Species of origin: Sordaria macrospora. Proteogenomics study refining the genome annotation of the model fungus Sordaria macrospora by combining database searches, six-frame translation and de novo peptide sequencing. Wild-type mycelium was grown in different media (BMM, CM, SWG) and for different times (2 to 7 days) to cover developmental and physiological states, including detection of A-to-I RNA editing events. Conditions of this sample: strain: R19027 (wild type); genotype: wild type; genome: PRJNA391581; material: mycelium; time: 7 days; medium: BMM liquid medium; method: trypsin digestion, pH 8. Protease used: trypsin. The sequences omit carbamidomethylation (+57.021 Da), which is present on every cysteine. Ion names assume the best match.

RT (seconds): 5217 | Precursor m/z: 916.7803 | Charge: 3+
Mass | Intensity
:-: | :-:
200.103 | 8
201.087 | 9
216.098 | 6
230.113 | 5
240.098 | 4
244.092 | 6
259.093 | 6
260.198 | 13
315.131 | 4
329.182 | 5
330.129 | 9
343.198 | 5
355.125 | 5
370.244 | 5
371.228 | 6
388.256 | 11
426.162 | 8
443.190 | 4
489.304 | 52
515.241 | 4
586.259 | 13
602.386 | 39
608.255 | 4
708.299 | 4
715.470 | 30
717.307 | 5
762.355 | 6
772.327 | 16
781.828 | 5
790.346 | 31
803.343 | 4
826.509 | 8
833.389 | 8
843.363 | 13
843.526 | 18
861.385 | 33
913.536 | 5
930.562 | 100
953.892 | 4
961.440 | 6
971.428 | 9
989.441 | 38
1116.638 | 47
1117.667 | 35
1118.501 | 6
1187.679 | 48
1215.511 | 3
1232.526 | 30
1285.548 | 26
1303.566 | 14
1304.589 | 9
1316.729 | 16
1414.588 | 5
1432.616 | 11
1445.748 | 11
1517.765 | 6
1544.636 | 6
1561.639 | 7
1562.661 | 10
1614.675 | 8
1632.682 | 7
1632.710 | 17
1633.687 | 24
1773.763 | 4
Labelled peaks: 200.103 is int. AQ; 201.087 is int. AE; 216.098 is int. SQ; 230.113 is int. TQ; 244.092 is int. QD; 259.093 is int. EE; 260.198 is y2; 315.131 is int. QDA; 329.182 is int. SQI; 330.129 is int. AEE; 343.198 is int. LTQ; 370.244 is y3-H2O; 371.228 is y3-NH3; 388.256 is y3; 443.190 is int. AQQD; 489.304 is y4; 586.259 is b5; 602.386 is y5; 608.255 is b11-NH3²⁺; 708.299 is b13-NH3²⁺; 715.470 is y6; 762.355 is a7; 790.346 is b7; 826.509 is y7-NH3; 833.389 is a8; 843.526 is y7; 861.385 is b8; 913.536 is y8-NH3; 930.562 is y8; 971.428 is b9-H2O; 989.441 is b9; 1116.638 is y9; 1187.679 is y10; 1215.511 is b11-NH3; 1232.526 is b11; 1285.548 is b12-H2O; 1303.566 is b12; 1316.729 is y11; 1414.588 is b13-H2O; 1432.616 is b13; 1445.748 is y12; 1544.636 is b14-NH3; 1561.639 is b14; 1614.675 is b15-H2O; 1632.682 is b15
Match: ERDGQGFAQQDAEEAWSQILTQLK
Chance of being right: 0.99
Chemical formula: C118H182N34O42 | Intensity explained: 80% | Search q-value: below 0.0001 | Species: Sordaria macrospora | Observed mass: 2747.319 Da